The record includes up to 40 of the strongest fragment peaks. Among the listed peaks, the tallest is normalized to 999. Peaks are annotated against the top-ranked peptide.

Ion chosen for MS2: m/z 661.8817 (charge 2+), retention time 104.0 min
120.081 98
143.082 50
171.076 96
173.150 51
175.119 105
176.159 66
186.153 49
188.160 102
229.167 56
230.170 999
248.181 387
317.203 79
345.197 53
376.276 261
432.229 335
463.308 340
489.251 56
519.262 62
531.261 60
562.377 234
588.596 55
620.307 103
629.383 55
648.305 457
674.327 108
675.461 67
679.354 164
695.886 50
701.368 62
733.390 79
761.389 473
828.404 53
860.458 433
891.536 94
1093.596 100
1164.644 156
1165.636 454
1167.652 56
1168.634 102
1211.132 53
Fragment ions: cleaved tag at 230.170, b1 at 317.203, y1 at 376.276, b2 at 432.229, y2 at 463.308, b3 at 519.262, y3 at 562.377, a4 at 620.307, b4 at 648.305, y4 at 675.461, a5 at 733.390, b5 at 761.389, b6 at 860.458, y6 at 891.536
Best candidate: [TMT6plex]-SDSELVSK[TMT6plex] - 99%
PTMs: a TMT 6/10/11-plex tag on the N-terminus and a TMT 6/10/11-plex tag on K8
Mass error: -0.5 ppm
Protein: Phosphatidate phosphatase LPIN1 (LPIN1, Q14693)
Position in protein: 252-259
Taxon: Homo sapiens
Order not shown by the fragments: none

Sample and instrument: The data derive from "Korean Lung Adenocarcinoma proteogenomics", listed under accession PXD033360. Sample origin: Homo sapiens. Sample details: material: lung tissue; clinical group: never-smoker lung adenocarcinoma without EGFR or ALK alteration; extract: tryptic peptides, high-pH reversed-phase fraction, global proteome; fraction: 4. Protease for the digest: trypsin. The instrument was Q Exactive, and the fragmentation method was HCD.